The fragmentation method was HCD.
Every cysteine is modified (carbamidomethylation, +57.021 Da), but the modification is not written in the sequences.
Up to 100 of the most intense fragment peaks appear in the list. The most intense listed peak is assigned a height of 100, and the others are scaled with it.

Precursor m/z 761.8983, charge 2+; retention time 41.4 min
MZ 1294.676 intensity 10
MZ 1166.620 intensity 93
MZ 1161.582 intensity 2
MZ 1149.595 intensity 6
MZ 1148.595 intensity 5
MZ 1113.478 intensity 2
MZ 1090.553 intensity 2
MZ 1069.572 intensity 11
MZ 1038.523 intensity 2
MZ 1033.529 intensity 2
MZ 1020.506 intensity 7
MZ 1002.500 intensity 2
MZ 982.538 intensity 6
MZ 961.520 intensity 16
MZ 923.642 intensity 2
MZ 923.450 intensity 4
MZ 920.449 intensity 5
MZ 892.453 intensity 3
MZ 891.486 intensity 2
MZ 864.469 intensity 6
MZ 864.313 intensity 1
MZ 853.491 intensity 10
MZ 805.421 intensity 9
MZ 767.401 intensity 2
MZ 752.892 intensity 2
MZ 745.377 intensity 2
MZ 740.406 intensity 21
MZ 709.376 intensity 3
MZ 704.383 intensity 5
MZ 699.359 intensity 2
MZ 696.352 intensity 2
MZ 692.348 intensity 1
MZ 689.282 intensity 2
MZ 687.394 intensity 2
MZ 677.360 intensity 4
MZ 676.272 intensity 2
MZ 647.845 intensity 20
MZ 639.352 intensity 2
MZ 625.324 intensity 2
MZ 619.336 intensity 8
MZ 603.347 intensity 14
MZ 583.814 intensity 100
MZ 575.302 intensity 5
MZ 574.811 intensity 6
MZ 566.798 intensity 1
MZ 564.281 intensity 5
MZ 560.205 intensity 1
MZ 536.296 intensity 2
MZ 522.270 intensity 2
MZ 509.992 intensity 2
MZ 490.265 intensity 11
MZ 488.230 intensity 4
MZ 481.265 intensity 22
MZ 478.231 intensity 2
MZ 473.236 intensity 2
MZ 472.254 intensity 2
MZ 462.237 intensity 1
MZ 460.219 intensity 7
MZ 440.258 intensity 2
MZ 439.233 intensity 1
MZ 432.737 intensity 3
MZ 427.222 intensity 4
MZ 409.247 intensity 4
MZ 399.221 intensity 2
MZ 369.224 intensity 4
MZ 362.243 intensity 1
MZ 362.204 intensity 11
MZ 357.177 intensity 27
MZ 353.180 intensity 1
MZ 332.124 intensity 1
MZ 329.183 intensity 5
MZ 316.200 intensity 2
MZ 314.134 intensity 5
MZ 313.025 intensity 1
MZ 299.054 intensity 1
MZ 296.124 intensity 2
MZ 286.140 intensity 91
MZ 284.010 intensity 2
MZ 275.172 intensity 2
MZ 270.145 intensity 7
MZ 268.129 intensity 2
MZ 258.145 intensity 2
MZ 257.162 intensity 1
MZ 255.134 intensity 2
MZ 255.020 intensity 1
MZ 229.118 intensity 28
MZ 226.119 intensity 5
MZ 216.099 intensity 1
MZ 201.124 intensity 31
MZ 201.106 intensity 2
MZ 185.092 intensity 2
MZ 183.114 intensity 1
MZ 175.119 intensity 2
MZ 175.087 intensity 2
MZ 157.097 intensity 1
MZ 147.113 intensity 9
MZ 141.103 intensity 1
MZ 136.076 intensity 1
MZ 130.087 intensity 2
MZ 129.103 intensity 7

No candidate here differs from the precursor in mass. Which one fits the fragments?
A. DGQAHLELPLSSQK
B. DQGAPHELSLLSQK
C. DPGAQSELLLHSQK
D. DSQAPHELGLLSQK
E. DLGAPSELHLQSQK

Result: E, DLGAPSELHLQSQK.

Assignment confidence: 0.99
Peaks accounted for: 129.103 y1-H2O, 130.087 y1-NH3, 147.113 y1, 157.097 internal-PS-CO, 185.092 internal-PS, 201.124 a2, 216.099 internal-QS, 226.119 internal-GAP, 229.118 b2, 257.162 y2-H2O, 258.145 a3, 268.129 b3-H2O, 275.172 y2, 286.140 b3, 296.124 internal-PSE-H2O, 314.134 internal-PSE, 329.183 a4, 357.177 b4, 362.204 y3, 427.222 internal-PSEL, 472.254 y4-H2O, 473.236 y4-NH3, 490.265 y4, 564.281 internal-PSELH, 574.811 y10-H2O++, 575.302 y10-NH3++, 583.814 y10++, 603.347 y5, 619.336 y11++, 647.845 y12++, 677.360 internal-PSELHL, 704.383 y13++, 740.406 y6, 752.892 precursor-H2O++, 853.491 y7, 892.453 a9, 920.449 b9, 982.538 y8, 1033.529 b10, 1069.572 y9, 1149.595 y10-NH3, 1161.582 b11, 1166.620 y10, 1294.676 y12